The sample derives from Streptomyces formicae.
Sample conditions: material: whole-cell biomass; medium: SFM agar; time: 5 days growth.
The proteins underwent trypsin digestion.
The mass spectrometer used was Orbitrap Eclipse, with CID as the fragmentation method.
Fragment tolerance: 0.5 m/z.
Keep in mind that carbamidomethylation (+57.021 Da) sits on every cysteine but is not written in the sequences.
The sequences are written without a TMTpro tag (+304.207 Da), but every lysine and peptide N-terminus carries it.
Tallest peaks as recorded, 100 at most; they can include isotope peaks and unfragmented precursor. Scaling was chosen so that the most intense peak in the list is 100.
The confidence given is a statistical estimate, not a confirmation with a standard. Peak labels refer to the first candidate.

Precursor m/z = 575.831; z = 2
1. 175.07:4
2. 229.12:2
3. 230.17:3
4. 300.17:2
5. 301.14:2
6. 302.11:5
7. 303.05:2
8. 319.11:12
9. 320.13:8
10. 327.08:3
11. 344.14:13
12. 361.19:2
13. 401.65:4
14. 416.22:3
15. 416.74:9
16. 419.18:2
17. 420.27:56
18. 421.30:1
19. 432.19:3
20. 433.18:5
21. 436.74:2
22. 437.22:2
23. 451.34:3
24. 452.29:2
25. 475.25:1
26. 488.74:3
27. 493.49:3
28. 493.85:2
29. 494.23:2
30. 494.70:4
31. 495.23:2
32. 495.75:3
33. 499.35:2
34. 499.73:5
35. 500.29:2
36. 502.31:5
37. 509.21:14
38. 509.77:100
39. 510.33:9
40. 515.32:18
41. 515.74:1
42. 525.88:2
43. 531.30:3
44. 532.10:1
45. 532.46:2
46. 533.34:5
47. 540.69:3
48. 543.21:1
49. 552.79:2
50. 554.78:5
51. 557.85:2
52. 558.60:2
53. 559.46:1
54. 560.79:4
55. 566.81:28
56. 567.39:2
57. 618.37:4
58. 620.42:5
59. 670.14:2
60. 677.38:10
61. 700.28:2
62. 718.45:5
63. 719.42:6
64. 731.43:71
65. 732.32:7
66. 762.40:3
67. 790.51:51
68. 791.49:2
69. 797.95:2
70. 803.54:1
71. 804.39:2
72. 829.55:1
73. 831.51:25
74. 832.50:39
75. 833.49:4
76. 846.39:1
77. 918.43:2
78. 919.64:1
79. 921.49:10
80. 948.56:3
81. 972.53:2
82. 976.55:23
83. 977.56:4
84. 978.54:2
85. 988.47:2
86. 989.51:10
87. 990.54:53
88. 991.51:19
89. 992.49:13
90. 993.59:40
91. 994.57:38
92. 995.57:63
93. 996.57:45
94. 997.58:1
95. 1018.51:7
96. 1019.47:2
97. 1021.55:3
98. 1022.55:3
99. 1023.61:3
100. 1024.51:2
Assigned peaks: {"175.07": "y1", "344.14": "y2-NH3", "361.19": "y2", "420.27": "b1", "421.30": "b1 13C", "515.32": "b2-H2O", "531.30": "y4", "533.34": "b2", "566.81": "prec-H2O²⁺", "618.37": "y5", "620.42": "b3", "677.38": "b4", "731.43": "y6", "732.32": "y6 13C", "790.51": "b5", "791.49": "b5 13C", "948.56": "a6", "976.55": "b6", "977.56": "b6 13C"}
Candidate: DLSGLWR
Confidence: secure, 98%
Mods: only the fixed ones; Elemental formula: C46[13C]7H84N12[15N]2O14; Calculated mass: 1149.6467 Da; From protein: Putative cytochrome P450 hydroxylase (KY5_0913, A0A291Q2F7); Protein positions: 28-34